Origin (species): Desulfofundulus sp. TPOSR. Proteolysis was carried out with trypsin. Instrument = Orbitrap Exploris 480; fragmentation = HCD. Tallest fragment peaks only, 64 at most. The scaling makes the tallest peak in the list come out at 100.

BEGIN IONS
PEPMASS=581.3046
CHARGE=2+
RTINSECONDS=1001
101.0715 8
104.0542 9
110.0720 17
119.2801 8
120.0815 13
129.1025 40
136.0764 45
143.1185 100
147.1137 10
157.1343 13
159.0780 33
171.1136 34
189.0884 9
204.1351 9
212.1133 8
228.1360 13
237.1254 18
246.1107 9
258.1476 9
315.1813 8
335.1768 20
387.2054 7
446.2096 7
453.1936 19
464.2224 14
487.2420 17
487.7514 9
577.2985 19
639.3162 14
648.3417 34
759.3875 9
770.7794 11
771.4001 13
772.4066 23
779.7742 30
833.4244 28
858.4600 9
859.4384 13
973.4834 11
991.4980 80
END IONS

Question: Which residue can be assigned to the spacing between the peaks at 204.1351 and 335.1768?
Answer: A residue mass of 131.0405, that of methionine (M), matches the observed gap of 131.0417.

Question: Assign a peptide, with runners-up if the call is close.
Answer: AVGTGQALEMGK
Assignment confidence: 99%

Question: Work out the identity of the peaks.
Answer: 101.0715 = Q immonium; 104.0542 = M immonium; 129.1025 = y1-H2O; 143.1185 = a2; 147.1137 = y1; 159.0780 = int GT; 171.1136 = b2; 204.1351 = y2; 228.1360 = b3; 258.1476 = int VGT; 335.1768 = y3; 446.2096 = y4-H2O; 464.2224 = y4; 487.2420 = y10-H2O++; 648.3417 = y6; 833.4244 = y8; 973.4834 = y10-H2O; 991.4980 = y10

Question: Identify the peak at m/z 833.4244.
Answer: Peak m/z 833.4244 -> y8: the last 8 residues (GQALEMGK), charge 1+.

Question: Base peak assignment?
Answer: The peak at m/z 143.1185 belongs to a2, i.e. the first 2 residues (AV), charge 1+, minus CO.

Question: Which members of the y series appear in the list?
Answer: y1, y2, y3, y4, y6, y8 and y10.

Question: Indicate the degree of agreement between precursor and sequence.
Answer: The m/z calculates to 581.3003, so the error is +7.5 ppm.